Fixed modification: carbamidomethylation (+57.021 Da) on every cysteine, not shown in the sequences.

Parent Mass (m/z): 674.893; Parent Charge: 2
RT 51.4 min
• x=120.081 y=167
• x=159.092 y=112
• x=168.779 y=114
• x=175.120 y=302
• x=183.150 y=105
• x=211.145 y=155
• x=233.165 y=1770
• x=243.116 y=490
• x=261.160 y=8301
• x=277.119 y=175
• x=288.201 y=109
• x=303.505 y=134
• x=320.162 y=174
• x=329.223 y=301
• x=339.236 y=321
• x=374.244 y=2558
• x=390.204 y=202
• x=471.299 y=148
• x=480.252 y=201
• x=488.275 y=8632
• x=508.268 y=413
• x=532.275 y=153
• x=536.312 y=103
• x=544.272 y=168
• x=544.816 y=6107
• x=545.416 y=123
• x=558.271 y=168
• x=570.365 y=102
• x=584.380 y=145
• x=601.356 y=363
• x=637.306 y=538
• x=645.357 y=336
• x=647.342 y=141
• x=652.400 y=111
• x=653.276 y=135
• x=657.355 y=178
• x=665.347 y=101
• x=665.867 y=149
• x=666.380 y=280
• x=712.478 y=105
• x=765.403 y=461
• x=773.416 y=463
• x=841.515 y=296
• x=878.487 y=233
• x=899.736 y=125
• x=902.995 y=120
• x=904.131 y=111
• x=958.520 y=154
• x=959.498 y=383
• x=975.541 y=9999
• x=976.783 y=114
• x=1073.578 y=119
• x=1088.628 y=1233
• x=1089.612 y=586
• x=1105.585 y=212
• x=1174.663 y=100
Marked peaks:
* 175.120 = y1 +R
* 508.268 = y3 +WF
* 637.306 = y4 +E
* 765.403 = y5 +K
* 878.487 = y6 +L
* 975.541 = y7 +P
* 488.275 = y7^2
* 1088.628 = y8 +I
* 544.816 = y8^2
* 601.356 = y9^2 +I
* 261.160 = b2 +FI
* 374.244 = b3 +I
* 471.299 = b4 +P
* 584.380 = b5 +L
* 712.478 = b6 +K
* 841.515 = b7 +E
* 1174.663 = b9 +WF
* 958.520 = y7-NH3
* 233.165 = a2
* 666.380 = parent-NH3^2
* 183.150 = IP-CO internal
* 211.145 = IP internal
* 339.236 = PLK internal
* 120.081 = immonium F
* 159.092 = immonium W
Best candidate: FIIPLKEWFR
Chance of being right: 99%
Matched intensity: 88%; Cleavages seen: 8 of 9; Residues the ladder does not order: W8-F9

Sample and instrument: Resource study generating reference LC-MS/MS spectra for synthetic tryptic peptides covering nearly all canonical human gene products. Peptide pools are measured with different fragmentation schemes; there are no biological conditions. Experimental condition: run type: standard. Tandem mass spectra were obtained by HCD. The sample consists of synthetic peptides.